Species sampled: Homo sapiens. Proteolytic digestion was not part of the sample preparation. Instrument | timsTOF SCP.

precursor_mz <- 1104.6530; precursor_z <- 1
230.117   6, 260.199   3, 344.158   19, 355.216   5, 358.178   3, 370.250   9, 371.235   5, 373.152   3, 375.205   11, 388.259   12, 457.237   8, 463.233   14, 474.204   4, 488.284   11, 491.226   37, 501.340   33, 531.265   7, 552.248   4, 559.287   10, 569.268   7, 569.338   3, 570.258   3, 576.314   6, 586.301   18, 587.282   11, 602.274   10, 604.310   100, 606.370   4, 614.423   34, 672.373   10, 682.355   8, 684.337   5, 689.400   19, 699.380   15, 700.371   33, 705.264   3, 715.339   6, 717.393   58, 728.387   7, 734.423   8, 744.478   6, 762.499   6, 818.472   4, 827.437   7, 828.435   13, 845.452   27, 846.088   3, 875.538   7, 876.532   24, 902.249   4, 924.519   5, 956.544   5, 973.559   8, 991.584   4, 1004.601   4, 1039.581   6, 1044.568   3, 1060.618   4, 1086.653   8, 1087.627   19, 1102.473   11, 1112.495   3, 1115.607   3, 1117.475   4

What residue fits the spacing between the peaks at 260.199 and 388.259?
Here the gap is 128.060, a match for glutamine (Q) with its residue mass of 128.059.

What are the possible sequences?
1. TQNFLIQKI, 0.99

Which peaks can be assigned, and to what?
260.20 y(2)+, 388.26 y(3)+, 501.34 y(4)+, 614.42 y(5)+, 875.54 y(7)+, 230.12 b(2)+, 344.16 b(3)+, 491.23 b(4)+, 604.31 b(5)+, 717.39 b(6)+, 845.45 b(7)+, 973.56 b(8)+, 370.25 y(3)-H2O+, 744.48 y(6)-NH3+, 474.20 b(4)-NH3+, 586.30 b(5)-H2O+, 587.28 b(5)-NH3+, 699.38 b(6)-H2O+, 700.37 b(6)-NH3+, 827.44 b(7)-H2O+, 828.44 b(7)-NH3+, 463.23 a(4)+, 576.31 a(5)+, 689.40 a(6)+, 1087.63 prec-NH3+, 375.21 NFL internal, 488.28 NFLI internal